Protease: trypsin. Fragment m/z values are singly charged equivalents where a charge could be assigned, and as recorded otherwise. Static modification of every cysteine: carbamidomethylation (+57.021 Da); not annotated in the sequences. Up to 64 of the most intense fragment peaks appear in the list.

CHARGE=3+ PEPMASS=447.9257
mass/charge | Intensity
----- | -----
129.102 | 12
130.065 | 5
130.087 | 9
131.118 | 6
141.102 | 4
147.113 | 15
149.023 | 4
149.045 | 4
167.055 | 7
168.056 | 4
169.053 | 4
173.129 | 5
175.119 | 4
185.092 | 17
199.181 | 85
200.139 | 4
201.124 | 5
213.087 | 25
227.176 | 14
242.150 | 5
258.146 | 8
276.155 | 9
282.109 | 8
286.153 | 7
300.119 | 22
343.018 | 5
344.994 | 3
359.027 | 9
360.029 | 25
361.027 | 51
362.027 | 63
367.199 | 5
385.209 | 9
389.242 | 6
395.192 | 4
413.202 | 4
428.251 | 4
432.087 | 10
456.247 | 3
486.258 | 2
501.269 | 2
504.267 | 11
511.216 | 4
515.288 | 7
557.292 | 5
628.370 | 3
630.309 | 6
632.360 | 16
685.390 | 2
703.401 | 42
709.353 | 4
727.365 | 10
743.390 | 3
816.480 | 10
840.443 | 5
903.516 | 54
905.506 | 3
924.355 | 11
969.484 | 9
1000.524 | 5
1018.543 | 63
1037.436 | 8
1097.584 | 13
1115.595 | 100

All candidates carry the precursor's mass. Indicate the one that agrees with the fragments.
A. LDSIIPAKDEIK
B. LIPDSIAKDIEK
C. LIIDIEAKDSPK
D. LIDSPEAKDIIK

The answer is LIPDSIAKDIEK, option B. Matched ions (b and y): 5 for A, 11 for B, 3 for C and 5 for D.

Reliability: 99%
Peak annotations:
mz,ion
147.113,y1 +K
276.155,y2 +E
389.242,y3 +I
504.267,y4 +D
632.360,y5 +K
703.401,y6 +A
816.480,y7 +I
903.516,y8 +S
1018.543,y9 +D
1115.595,y10 +P
227.176,b2 +LI
129.102,y1-H2O
130.087,y1-NH3
258.146,y2-H2O
486.258,y4-H2O
685.390,y6-H2O
1000.524,y9-H2O
1097.584,y10-H2O
199.181,a2
173.129,SI-CO internal
185.092,PD-CO internal
200.139,AK internal
201.124,SI internal
213.087,PD internal
282.109,PDS-H2O internal
300.119,PDS internal
413.202,IPDS internal
428.251,IAKD internal